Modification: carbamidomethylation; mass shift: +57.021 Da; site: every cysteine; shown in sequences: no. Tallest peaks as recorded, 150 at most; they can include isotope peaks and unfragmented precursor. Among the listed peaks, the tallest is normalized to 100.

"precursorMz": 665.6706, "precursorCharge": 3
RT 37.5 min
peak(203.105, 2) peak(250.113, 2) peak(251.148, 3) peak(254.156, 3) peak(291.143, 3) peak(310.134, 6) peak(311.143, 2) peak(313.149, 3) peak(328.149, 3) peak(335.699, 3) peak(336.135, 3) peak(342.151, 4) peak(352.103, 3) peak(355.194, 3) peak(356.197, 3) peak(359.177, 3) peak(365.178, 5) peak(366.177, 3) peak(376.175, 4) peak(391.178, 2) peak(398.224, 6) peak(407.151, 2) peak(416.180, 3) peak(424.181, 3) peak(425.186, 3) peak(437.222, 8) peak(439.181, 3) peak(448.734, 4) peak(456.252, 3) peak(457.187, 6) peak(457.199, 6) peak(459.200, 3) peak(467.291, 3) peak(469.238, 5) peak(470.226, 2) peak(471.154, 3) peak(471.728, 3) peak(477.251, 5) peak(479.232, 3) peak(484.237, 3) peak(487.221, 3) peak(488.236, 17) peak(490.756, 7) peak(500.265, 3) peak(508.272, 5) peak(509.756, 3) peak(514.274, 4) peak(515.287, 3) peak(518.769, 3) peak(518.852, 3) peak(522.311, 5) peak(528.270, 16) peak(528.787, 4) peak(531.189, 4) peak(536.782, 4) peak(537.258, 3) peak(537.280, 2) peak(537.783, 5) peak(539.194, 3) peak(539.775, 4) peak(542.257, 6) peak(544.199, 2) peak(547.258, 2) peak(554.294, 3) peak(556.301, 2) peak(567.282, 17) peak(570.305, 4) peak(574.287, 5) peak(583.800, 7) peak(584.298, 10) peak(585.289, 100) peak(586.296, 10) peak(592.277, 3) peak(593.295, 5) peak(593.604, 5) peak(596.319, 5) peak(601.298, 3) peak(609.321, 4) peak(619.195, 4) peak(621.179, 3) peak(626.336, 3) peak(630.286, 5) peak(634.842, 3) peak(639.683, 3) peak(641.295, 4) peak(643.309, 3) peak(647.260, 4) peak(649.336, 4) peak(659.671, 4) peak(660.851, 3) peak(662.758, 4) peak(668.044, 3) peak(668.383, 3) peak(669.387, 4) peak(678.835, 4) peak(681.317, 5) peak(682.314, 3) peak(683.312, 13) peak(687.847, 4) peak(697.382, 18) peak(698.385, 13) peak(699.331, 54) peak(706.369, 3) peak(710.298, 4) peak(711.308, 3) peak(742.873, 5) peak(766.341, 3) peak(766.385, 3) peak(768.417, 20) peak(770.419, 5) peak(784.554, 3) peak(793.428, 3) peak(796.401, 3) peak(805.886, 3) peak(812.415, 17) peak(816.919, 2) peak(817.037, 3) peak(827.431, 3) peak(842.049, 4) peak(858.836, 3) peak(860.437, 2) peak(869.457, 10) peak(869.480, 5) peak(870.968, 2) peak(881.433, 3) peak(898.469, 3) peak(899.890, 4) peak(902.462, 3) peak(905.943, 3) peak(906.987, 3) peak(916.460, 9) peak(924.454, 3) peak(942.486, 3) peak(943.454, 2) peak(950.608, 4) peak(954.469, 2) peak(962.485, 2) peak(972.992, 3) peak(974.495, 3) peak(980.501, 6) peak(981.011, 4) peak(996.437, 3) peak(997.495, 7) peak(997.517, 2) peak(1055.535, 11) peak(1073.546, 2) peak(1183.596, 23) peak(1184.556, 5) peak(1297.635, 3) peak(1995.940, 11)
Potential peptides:
#1 FLHWLATEGQINPPDEK [99%]
Elemental formula: C92H135N23O27 | Theoretical neutral mass: 1993.9898 Da | Precursor mass error: +0.1 ppm | Matched intensity: 45% | Bonds covered: 9 of 16 | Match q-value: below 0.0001 | Source protein: Xaa-pro aminopeptidase (CCNA_01593, A0A0H3C8H0) | Organism: Caulobacter vibrioides | Residues whose order the peaks leave open: F1-W4, T7-E8, P14-K17
Assignments: 488.24 is y4 | 585.29 is y5 +P | 699.33 is y6 +N | 812.42 is y7 +I | 997.50 is y9 +GQ | 584.30 is b4 | 697.38 is b5 +L | 768.42 is b6 +A | 1055.54 is b9 +TEG | 528.27 is b9++ | 1183.60 is b10 +Q | 470.23 is y4-H2O | 567.28 is y5-H2O | 681.32 is y6-H2O | 980.50 is b8-H2O | 490.76 is b8-H2O++ | 556.30 is a4 | 669.39 is a5 | 659.67 is precursor-H2O+++ | 251.15 is internal LH | 416.18 is internal TEGQ | 424.18 is internal NPPD | 439.18 is internal PPDE | 586.30 is y5 isotope | 698.39 is b5 isotope

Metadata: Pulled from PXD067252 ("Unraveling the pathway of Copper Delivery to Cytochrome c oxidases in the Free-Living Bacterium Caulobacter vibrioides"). The specimen is from Caulobacter vibrioides NA1000. Conditions of this sample: strain: NA1000; material: whole cells. Proteins were digested with trypsin. Which instrument? timsTOF Pro.